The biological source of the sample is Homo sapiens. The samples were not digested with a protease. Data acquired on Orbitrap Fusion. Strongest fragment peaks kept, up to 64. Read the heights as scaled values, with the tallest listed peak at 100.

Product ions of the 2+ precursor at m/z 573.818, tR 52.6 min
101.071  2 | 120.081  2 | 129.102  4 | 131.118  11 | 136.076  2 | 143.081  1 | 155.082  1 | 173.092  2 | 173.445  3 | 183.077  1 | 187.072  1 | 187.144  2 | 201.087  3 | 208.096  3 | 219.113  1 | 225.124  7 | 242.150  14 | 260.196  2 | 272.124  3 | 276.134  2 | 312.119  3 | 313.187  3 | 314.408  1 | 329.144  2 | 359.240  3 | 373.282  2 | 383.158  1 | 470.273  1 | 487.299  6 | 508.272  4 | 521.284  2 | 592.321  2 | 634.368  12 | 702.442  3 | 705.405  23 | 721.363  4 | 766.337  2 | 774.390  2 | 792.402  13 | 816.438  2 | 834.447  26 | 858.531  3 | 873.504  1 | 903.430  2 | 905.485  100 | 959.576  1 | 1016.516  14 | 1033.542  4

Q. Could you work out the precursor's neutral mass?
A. By the relation M = (m/z − 1.00728) × 2, M is 1145.621 Da.

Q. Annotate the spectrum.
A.
- y3, 359.240
- y4, 487.299
- y5, 634.368
- y6, 705.405
- y7, 834.447
- y8, 905.485
- y9, 1033.542
- b2, 242.150
- b3, 313.187
- b9(2+), 508.272
- y4-NH3, 470.273
- y7-H2O, 816.438
- y9-NH3, 1016.516
- b2-NH3, 225.124
- internal-AE-CO, 173.092
- internal-AE-H2O, 183.077
- internal-AE, 201.087
- internal-AF, 219.113
- internal-AEA, 272.124
- internal-FQ, 276.134
- internal-QAE, 329.144
- imm Q, 101.071
- imm F, 120.081

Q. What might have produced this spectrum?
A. LQAEAFQARL
Probability: 0.99
Likely interfering peptide: STTGVSEILLK (2+), giving y2 260.196, y3 373.282, y6 702.442, y8 858.531, y9 959.576